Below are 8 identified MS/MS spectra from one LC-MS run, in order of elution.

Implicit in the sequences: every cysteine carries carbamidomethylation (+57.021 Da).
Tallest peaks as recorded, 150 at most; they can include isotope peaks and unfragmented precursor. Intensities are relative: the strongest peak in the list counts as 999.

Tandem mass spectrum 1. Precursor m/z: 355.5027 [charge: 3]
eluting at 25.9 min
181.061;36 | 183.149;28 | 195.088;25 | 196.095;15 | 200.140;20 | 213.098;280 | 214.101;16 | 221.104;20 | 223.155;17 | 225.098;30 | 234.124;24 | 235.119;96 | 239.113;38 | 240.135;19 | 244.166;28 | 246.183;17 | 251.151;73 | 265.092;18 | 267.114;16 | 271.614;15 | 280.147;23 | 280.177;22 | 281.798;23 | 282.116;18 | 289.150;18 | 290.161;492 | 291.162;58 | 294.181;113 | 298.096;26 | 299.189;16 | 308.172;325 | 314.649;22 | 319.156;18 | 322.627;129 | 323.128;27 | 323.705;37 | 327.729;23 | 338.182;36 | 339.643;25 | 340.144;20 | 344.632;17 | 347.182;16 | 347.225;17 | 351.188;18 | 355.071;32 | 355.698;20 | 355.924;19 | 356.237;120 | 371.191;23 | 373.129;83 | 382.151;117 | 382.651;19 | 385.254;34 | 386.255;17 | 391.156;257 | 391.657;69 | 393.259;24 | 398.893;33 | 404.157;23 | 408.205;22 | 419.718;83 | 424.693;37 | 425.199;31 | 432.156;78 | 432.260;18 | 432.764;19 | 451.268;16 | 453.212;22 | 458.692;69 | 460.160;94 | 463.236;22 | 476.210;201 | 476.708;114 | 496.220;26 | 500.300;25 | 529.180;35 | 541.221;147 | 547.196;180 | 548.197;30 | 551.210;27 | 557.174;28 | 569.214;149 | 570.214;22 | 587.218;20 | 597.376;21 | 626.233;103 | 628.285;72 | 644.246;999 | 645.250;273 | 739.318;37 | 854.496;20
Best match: LGIHPSSCHG
ID confidence: near certain, 99%
Molecular formula: C44H69N15O14S
Calculated monoisotopic mass: 1063.4869 Da
From protein: L-lactate dehydrogenase B chain (LDHB, P07195)
Taxon: Homo sapiens
What each peak is: 644.246 -> y6; 308.172 -> int GIH; 213.098 -> y2; 645.250 -> y6 M+1; 391.156 -> y7(2+); 476.210 -> y9(2+); 547.196 -> y5; 569.214 -> int PSSCH; 322.627 -> y6(2+); 382.151 -> y7-18(2+); 476.708 -> y9(2+) M+1; 626.233 -> y6-18; 235.119 -> int HP; 460.160 -> y4; 373.129 -> y3; 432.156 -> int PSSC; 251.151 -> int IH; 391.657 -> y7(2+) M+1; 529.180 -> y5-18; 548.197 -> y5 M+1; 323.128 -> y6(2+) M+1; 298.096 -> int CH; 195.088 -> y2-18; 500.300 -> b5-18; 570.214 -> int PSSCH M+1; 382.651 -> y7-18(2+) M+1; 265.092 -> y5-18(2+); 223.155 -> int IH-28; 214.101 -> y2 M+1

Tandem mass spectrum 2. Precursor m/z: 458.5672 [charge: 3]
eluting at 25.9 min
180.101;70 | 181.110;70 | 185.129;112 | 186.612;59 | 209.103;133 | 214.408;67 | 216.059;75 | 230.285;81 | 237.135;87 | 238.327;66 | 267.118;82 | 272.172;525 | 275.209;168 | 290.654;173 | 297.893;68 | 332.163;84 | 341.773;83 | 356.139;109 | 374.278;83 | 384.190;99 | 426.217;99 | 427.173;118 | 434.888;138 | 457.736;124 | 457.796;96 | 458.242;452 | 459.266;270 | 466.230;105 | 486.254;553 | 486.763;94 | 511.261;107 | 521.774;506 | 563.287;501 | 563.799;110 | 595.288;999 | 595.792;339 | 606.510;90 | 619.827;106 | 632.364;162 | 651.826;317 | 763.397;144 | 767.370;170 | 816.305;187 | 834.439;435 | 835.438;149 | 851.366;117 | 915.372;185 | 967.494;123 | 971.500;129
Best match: ALM[Oxidation]AHAMEEVKK
ID confidence: very likely, 90%
Molecular formula: C58H100N16O18S2
Calculated monoisotopic mass: 1372.6843 Da
From protein: KH domain-containing, RNA-binding, signal transduction-associated protein 1 (KHDRBS1, Q07666)
Taxon: Homo sapiens
What each peak is: 595.288 -> y10(2+); 486.254 -> y8(2+); 521.774 -> y9(2+); 563.287 -> y10-64(2+); 834.439 -> y7; 595.792 -> y10(2+) M+1; 651.826 -> y11(2+); 275.209 -> y2; 632.364 -> y5; 835.438 -> y7 M+1; 763.397 -> y6; 434.888 -> y11(3+); 209.103 -> int AH; 971.500 -> y8; 185.129 -> b2; 356.139 -> int M[Oxidation]AH; 332.163 -> b3; 374.278 -> y3; 181.110 -> int AH-28

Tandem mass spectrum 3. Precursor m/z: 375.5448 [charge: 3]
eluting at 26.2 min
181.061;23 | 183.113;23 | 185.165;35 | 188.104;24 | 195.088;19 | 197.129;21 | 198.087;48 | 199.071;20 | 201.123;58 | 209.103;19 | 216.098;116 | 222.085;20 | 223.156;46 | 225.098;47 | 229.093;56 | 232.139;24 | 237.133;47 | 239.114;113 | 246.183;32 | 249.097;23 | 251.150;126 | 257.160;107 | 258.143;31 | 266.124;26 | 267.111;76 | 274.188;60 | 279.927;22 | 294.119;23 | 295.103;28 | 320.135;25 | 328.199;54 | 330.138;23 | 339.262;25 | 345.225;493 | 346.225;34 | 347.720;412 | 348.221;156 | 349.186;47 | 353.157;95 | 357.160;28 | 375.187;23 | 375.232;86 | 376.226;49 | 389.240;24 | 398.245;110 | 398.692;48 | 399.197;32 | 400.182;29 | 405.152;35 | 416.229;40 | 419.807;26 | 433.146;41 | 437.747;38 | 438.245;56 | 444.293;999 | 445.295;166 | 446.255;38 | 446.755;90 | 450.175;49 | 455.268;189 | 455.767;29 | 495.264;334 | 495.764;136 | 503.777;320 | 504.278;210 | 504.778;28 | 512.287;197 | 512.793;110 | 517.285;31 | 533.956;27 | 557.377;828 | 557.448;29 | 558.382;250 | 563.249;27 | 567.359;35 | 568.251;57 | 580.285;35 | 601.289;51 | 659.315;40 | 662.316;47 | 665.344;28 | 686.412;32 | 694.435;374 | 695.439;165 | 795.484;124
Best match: TNNTHIVAVR
ID confidence: near certain, 99%
Molecular formula: C47H81N17O15
Calculated monoisotopic mass: 1123.6098 Da
From protein: RING-type E3 ubiquitin-protein ligase PPIL2 (PPIL2, Q13356)
Taxon: Homo sapiens
What each peak is: 444.293 -> y4; 557.377 -> y5; 345.225 -> y3; 347.720 -> y6(2+); 694.435 -> y6; 503.777 -> y9-17(2+); 558.382 -> y5 M+1; 504.278 -> y9-17(2+) M+1; 512.287 -> y9(2+); 455.268 -> y8(2+); 445.295 -> y4 M+1; 695.439 -> y6 M+1; 348.221 -> y6(2+) M+1; 251.150 -> int HI; 795.484 -> y7; 216.098 -> b2; 239.114 -> int TH; 398.245 -> y7(2+); 512.793 -> y9(2+) M+1; 257.160 -> y2-17; 353.157 -> int NTH; 446.755 -> y8-17(2+); 274.188 -> y2; 568.251 -> b5; 229.093 -> int NN; 328.199 -> y3-17; 198.087 -> b2-18; 223.156 -> int HI-28; 346.225 -> y3 M+1; 455.767 -> y8(2+) M+1; 504.778 -> y9-17(2+) M+2; 188.104 -> a2; 389.240 -> y7-18(2+); 330.138 -> b3; 199.071 -> b2-17

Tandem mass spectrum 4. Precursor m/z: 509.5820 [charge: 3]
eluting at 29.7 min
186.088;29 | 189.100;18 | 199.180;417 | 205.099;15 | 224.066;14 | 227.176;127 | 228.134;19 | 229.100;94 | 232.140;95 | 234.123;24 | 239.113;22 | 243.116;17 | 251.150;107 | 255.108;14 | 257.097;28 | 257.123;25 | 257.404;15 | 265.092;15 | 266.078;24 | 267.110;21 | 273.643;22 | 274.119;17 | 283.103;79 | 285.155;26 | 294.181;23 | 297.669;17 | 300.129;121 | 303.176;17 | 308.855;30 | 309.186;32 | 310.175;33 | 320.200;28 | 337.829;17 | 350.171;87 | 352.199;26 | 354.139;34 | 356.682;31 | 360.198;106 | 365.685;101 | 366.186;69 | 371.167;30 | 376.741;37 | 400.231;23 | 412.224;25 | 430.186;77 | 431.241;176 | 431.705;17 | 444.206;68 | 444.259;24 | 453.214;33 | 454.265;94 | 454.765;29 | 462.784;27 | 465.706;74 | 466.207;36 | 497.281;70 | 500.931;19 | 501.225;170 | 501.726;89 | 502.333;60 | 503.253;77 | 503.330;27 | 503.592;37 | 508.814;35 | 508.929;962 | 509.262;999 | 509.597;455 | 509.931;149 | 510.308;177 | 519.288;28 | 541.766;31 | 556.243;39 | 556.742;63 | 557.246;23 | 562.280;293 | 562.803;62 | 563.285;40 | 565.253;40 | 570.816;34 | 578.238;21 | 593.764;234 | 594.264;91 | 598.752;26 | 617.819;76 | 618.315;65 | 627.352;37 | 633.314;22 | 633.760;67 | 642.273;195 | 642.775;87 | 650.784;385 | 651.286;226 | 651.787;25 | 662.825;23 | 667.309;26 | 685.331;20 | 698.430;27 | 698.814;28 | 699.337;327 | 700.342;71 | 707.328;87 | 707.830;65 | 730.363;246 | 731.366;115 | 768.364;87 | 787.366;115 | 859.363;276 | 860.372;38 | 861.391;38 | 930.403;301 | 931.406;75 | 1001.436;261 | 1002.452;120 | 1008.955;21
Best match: LLNGQAACHMAQGR
ID confidence: near certain, 99%
Molecular formula: C61H103N23O19S2
Calculated monoisotopic mass: 1525.7242 Da
From protein: Coatomer subunit epsilon (COPE, O14579)
Taxon: Homo sapiens
What each peak is: 199.180 -> a2; 650.784 -> y12(2+); 699.337 -> y6; 930.403 -> y8; 562.280 -> y5; 859.363 -> y7; 1001.436 -> y9; 593.764 -> y11(2+); 651.286 -> y12(2+) M+1; 642.273 -> y12-17(2+); 431.241 -> y4; 501.225 -> y9(2+); 227.176 -> b2; 300.129 -> int NGQ; 360.198 -> y3; 232.140 -> y2; 594.264 -> y11(2+) M+1; 501.726 -> y9(2+) M+1; 350.171 -> y6(2+); 642.775 -> y12-17(2+) M+1; 707.328 -> y13(2+); 430.186 -> y7(2+); 931.406 -> y8 M+1; 465.706 -> y8(2+); 700.342 -> y6 M+1; 707.830 -> y13(2+) M+1; 556.742 -> y10-17(2+); 563.285 -> y5 M+1; 565.253 -> y10(2+); 860.372 -> y7 M+1; 466.207 -> y8(2+) M+1; 371.167 -> int NGQA; 186.088 -> int GQ; 698.814 -> y13-17(2+); 285.155 -> int LNG; 651.787 -> y12(2+) M+2; 257.123 -> int GQA; 557.246 -> y10-17(2+) M+1; 228.134 -> int LN

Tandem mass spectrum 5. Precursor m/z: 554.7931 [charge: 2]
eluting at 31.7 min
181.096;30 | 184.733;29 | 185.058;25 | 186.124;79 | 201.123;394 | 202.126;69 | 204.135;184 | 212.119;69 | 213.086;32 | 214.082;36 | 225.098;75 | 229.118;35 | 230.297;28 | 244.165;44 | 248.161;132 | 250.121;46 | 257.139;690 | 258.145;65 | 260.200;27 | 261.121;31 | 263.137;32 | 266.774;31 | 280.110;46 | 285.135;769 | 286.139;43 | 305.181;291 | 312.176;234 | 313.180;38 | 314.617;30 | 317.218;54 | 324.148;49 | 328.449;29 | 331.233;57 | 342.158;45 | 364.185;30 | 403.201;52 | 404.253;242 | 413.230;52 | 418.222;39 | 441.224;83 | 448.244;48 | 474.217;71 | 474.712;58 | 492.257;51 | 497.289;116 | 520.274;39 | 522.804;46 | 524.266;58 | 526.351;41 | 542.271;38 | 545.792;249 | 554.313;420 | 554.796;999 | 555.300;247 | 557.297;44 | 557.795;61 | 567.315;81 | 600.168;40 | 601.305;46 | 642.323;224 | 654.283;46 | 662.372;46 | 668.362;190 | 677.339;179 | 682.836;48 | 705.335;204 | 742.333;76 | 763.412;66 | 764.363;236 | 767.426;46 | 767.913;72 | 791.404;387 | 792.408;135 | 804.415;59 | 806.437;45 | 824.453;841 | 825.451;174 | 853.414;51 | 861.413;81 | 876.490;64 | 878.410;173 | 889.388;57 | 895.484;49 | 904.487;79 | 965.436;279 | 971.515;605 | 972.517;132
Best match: HFGVTYVGTK
ID confidence: near certain, 99%
Molecular formula: C52H77N13O14
Calculated monoisotopic mass: 1107.5713 Da
From protein: Mitochondrial import receptor subunit TOM40 homolog (TOMM40, O96008)
Taxon: Homo sapiens
What each peak is: 554.796 -> p(2+); 824.453 -> y8; 285.135 -> b2; 257.139 -> a2; 971.515 -> y9; 201.123 -> int VT; 305.181 -> y3; 545.792 -> p-18(2+); 555.300 -> p(2+) M+1; 404.253 -> y4; 705.335 -> b6; 668.362 -> y6; 677.339 -> a6; 825.451 -> y8 M+1; 248.161 -> y2; 972.517 -> y9 M+1; 441.224 -> b4; 567.315 -> y5; 202.126 -> int VT M+1; 258.145 -> int GVT; 804.415 -> b7; 524.266 -> b5-18; 413.230 -> a4; 324.148 -> b3-18; 767.426 -> y7; 806.437 -> y8-18; 342.158 -> b3; 286.139 -> b2 M+1; 542.271 -> b5; 263.137 -> int YV; 364.185 -> int VTY

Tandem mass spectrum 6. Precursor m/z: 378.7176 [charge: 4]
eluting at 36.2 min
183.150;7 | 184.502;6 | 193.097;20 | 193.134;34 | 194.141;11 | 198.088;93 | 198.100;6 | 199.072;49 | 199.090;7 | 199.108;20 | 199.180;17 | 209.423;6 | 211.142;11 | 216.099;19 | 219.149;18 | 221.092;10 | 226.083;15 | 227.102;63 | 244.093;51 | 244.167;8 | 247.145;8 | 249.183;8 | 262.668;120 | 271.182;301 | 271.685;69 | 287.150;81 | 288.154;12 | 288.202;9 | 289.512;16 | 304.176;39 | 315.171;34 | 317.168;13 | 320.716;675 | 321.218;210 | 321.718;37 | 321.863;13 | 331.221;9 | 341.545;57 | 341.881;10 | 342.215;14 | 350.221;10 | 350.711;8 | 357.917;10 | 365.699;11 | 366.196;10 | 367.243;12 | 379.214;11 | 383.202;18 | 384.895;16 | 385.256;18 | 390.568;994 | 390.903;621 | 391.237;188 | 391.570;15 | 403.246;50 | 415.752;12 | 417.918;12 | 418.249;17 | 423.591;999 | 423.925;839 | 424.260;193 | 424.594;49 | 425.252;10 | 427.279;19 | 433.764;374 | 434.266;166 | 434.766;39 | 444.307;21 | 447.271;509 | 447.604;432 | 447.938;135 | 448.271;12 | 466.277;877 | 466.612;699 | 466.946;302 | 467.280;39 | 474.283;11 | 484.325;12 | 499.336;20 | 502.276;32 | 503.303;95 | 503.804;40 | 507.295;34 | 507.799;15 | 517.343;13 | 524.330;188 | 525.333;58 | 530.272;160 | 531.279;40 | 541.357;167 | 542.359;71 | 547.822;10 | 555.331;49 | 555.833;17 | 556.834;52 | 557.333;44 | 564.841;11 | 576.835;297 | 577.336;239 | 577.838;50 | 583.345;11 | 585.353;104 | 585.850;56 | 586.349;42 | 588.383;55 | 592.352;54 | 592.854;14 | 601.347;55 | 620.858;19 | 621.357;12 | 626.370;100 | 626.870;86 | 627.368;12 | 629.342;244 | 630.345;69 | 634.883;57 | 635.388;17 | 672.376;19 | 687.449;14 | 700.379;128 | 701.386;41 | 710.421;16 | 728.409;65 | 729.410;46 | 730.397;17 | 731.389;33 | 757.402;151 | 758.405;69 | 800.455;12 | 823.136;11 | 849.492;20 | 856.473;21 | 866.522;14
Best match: N[Deamidated]GAVFRPEVPLRR
ID confidence: near certain, 99%
Molecular formula: C67H110N22O18
Calculated monoisotopic mass: 1510.8368 Da
From protein: D-3-phosphoglycerate dehydrogenase (PHGDH, O43175)
Taxon: Homo sapiens
What each peak is: 423.591 -> y10(3+); 390.568 -> y9(3+); 466.277 -> y12(3+); 423.925 -> y10(3+) M+1; 466.612 -> y12(3+) M+1; 320.716 -> y5(2+); 390.903 -> y9(3+) M+1; 447.271 -> y11(3+); 447.604 -> y11(3+) M+1; 433.764 -> y7(2+); 466.946 -> y12(3+) M+2; 271.182 -> y4(2+); 576.835 -> y9-17(2+); 577.336 -> y9-17(2+) M+1; 321.218 -> y5(2+) M+1; 424.260 -> y10(3+) M+2; 391.237 -> y9(3+) M+2; 524.330 -> y4-17; 541.357 -> y4; 434.266 -> y7(2+) M+1; 530.272 -> int FRPE; 447.938 -> y11(3+) M+2; 262.668 -> y4-17(2+); 585.353 -> y9(2+); 626.370 -> y10-17(2+); 503.303 -> y8-17(2+); 626.870 -> y10-17(2+) M+1; 542.359 -> y4 M+1; 271.685 -> y4(2+) M+1; 227.102 -> int PE; 525.333 -> y4-17 M+1; 634.883 -> y10(2+); 341.545 -> y8(3+); 585.850 -> y9(2+) M+1; 244.093 -> b3; 403.246 -> int VFR; 577.838 -> y9-17(2+) M+2; 424.594 -> y10(3+) M+3; 586.349 -> y9(2+) M+2; 503.804 -> y8-17(2+) M+1; 531.279 -> int FRPE M+1; 467.280 -> y12(3+) M+3; 434.766 -> y7(2+) M+2; 304.176 -> int FR; 321.718 -> y5(2+) M+2; 444.307 -> y3; 849.492 -> y7-17; 199.108 -> int PE-28; 216.099 -> a3; 427.279 -> y3-17; 383.202 -> int RPE; 219.149 -> int VF-28; 635.388 -> y10(2+) M+1; 289.512 -> y7(3+); 391.570 -> y9(3+) M+3; 226.083 -> b3-18; 866.522 -> y7; 367.243 -> int PLR; 448.271 -> y11(3+) M+3; 627.368 -> y10-17(2+) M+2; 474.283 -> int AVFR; 211.142 -> int PL; 341.881 -> y8(3+) M+1; 425.252 -> y7-17(2+); 331.221 -> y2; 247.145 -> int VF; 183.150 -> int PL-28

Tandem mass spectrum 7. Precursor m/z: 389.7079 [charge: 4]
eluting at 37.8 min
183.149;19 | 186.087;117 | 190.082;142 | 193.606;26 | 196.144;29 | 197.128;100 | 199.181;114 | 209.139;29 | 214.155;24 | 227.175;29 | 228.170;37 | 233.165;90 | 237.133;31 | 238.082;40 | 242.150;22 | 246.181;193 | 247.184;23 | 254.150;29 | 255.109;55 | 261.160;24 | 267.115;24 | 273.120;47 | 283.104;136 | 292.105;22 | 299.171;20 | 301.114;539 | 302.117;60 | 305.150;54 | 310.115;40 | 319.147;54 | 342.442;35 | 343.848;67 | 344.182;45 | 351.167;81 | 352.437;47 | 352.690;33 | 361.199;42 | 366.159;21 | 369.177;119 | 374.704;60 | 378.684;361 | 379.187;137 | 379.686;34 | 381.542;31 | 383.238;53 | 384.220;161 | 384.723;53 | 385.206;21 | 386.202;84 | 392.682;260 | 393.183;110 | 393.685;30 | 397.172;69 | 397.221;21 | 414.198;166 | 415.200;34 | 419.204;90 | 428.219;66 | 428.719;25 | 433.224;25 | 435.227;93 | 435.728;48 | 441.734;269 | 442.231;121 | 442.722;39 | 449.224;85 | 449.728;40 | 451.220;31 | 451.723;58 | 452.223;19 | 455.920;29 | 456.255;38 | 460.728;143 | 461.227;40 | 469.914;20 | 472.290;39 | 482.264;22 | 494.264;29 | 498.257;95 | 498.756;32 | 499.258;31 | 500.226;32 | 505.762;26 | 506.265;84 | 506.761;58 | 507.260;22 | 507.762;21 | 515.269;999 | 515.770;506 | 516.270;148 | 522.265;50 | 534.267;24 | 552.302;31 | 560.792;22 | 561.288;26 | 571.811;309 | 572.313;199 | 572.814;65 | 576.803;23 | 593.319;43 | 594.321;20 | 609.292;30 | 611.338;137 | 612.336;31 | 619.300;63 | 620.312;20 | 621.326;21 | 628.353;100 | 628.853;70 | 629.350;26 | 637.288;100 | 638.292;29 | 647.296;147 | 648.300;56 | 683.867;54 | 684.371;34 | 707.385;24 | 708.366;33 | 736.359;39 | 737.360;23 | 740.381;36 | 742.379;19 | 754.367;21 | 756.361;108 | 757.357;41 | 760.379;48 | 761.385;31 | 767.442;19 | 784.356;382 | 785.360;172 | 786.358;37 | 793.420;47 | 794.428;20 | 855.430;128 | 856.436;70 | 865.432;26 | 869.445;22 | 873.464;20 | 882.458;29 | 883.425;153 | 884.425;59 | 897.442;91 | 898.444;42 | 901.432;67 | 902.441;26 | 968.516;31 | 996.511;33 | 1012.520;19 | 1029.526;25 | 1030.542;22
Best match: N[Deamidated]GQLLFDRPMHVK
ID confidence: very likely, 90%
Next best: NGQ[Deamidated]LLFDRPMHVK [long shot, 5%]
Same sequence; the site is what is uncertain.
Molecular formula: C69H110N20O19S
Calculated monoisotopic mass: 1554.7977 Da
From protein: Heterogeneous nuclear ribonucleoprotein M (HNRNPM, P52272)
Taxon: Homo sapiens
What each peak is under the best match: 515.269 -> y8(2+); 301.114 -> b3; 515.770 -> y8(2+) M+1; 571.811 -> y9(2+); 441.734 -> y7(2+); 572.313 -> y9(2+) M+1; 246.181 -> y2; 414.198 -> b4; 384.220 -> y6(2+); 516.270 -> y8(2+) M+2; 611.338 -> y5; 283.104 -> b3-18; 186.087 -> int GQ; 199.181 -> int LL-28; 628.353 -> y10(2+); 419.204 -> int FDR; 233.165 -> int LF-28; 386.202 -> a4; 506.265 -> y8-18(2+); 628.853 -> y10(2+) M+1; 397.172 -> b4-17; 343.848 -> y8(3+); 572.814 -> y9(2+) M+2; 302.117 -> b3 M+1; 683.867 -> y11-17(2+); 384.723 -> y6(2+) M+1; 383.238 -> y3; 273.120 -> a3; 344.182 -> y8(3+) M+1; 228.170 -> y2-18; 415.200 -> b4 M+1; 684.371 -> y11-17(2+) M+1; 500.226 -> int DRPM; 237.133 -> int HV; 381.542 -> y9(3+); 612.336 -> y5 M+1; 882.458 -> y7; 227.175 -> int LL; 209.139 -> int HV-28; 629.350 -> y10(2+) M+2; 865.432 -> y7-17; 1029.526 -> y8; 433.224 -> y7-17(2+); 214.155 -> int QL-28; 261.160 -> int LF; 247.184 -> y2 M+1; 242.150 -> int QL; 385.206 -> p-18(4+); 366.159 -> int PMH; 299.171 -> int GQL

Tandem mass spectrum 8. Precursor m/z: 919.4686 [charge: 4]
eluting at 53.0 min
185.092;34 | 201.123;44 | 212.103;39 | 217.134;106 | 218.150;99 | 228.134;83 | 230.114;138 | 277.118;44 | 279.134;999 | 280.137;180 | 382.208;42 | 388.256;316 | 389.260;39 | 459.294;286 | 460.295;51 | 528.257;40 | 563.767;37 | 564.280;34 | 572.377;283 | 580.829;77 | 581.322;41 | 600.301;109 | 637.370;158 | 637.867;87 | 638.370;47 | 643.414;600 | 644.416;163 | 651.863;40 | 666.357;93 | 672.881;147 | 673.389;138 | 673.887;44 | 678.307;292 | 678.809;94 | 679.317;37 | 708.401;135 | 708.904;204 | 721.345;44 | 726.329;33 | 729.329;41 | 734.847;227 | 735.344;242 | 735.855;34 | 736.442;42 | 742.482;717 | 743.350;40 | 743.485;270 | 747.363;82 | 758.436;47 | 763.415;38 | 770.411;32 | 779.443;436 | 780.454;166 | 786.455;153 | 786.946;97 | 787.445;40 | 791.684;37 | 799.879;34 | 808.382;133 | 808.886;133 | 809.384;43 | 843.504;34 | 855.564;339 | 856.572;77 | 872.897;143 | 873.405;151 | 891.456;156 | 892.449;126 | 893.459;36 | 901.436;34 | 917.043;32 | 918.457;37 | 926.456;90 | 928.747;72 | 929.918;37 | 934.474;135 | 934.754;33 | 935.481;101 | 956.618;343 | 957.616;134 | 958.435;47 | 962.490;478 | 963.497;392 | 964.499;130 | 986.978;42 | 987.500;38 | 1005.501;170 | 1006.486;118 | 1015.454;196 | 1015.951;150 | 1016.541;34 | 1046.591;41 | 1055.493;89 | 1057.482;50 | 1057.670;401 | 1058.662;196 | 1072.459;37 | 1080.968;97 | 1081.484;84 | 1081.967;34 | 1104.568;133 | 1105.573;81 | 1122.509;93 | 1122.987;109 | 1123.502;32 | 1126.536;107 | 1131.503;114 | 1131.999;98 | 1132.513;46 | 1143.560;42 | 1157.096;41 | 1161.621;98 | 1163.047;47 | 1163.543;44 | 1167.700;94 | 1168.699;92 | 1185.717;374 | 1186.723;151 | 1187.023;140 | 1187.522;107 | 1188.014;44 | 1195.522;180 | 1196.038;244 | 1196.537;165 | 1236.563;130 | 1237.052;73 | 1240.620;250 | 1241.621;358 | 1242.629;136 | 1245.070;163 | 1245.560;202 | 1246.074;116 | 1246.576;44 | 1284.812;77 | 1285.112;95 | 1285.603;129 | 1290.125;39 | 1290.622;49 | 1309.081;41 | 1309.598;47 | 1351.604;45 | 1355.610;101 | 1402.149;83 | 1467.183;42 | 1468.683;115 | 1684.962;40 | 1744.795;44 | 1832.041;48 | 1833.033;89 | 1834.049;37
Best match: GMKPHDIFEANDLFENGNMTQVQTTLVALAGLAK selected as M+1
ID confidence: very likely, 90%
Molecular formula: C161H257N43O51S2
Calculated monoisotopic mass: 3672.8280 Da
From protein: Calponin-3 (CNN3, Q15417)
Taxon: Homo sapiens
What each peak is: 742.482 -> y8; 643.414 -> y7; 1057.670 -> y11; 1185.717 -> y12; 956.618 -> y10; 855.564 -> y9; 388.256 -> y4; 678.307 -> b12(2+); 459.294 -> y5; 572.377 -> y6; 743.485 -> y8 M+1; 735.344 -> b13(2+) M+1; 734.847 -> b13(2+); 1015.454 -> b18(2+); 1195.522 -> b21(2+); 1245.070 -> b22(2+); 644.416 -> y7 M+1; 1186.723 -> y12 M+1; 873.405 -> b15(2+) M+1; 1015.951 -> b18(2+) M+1; 872.897 -> b15(2+); 1187.023 -> b21-17(2+); 230.114 -> int TQ; 957.616 -> y10 M+1; 808.886 -> b14(2+) M+1; 808.382 -> b14(2+); 1236.563 -> b22-17(2+); 1468.683 -> b13; 1131.503 -> b20(2+); 1122.987 -> b20-17(2+); 1187.522 -> b21-17(2+) M+1; 1126.536 -> b10; 1355.610 -> b12; 218.150 -> y2; 1131.999 -> b20(2+) M+1; 1080.968 -> b19(2+); 678.809 -> b12(2+) M+1; 1167.700 -> y12-18; 1122.509 -> b20-18(2+); 1168.699 -> y12-18 M+1; 926.456 -> b8; 1055.493 -> b9; 228.134 -> int QV; 856.572 -> y9 M+1; 1284.812 -> y13; 460.295 -> y5 M+1; 958.435 -> b17(2+); 201.123 -> y2-17; 1744.795 -> b15; 1188.014 -> b21-17(2+) M+2; 277.118 -> int FE; 809.384 -> b14(2+) M+2; 1309.081 -> b23(2+); 528.257 -> b9(2+); 389.260 -> y4 M+1; 212.103 -> int TQ-18; 929.918 -> b16(2+); 563.767 -> b10(2+); 1072.459 -> b19-17(2+); 799.879 -> b14-17(2+); 726.329 -> b13-17(2+)

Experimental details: The sample was prepared from Homo sapiens. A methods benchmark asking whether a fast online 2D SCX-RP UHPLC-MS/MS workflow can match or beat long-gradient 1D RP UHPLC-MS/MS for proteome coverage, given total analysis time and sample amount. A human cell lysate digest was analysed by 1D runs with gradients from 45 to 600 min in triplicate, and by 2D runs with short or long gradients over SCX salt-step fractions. Fragmentation method: HCD.